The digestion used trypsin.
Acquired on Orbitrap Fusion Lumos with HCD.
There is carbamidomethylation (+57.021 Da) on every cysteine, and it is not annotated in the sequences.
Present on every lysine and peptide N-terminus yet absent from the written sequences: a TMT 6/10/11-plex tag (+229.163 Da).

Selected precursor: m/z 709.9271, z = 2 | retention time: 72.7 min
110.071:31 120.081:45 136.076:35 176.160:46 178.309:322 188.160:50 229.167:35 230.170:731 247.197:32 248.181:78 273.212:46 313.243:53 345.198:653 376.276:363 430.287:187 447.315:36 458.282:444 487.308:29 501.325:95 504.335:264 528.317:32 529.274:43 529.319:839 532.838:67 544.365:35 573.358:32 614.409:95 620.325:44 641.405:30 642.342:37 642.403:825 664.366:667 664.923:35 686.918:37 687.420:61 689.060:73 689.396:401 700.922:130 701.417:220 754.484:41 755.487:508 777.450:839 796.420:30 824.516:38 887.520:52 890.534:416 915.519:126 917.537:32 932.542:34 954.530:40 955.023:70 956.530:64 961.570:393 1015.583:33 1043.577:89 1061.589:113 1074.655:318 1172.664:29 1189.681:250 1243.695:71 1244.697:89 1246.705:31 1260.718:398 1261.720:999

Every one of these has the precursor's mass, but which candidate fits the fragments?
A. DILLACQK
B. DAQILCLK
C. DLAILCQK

Best fit: C

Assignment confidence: 99%
Peak assignments:
m/z 230.170: intact tag
m/z 345.198: b1
m/z 376.276: y1
m/z 430.287: a2
m/z 458.282: b2
m/z 487.308: y2-NH3
m/z 501.325: a3
m/z 504.335: y2
m/z 529.319: b3
m/z 614.409: a4
m/z 642.403: b4
m/z 664.366: y3
m/z 700.922: p-H2O²⁺
m/z 701.417: p-NH3²⁺
m/z 755.487: b5
m/z 777.450: y4
m/z 887.520: a6
m/z 890.534: y5
m/z 915.519: b6
m/z 961.570: y6
m/z 1015.583: a7
m/z 1043.577: b7
m/z 1074.655: y7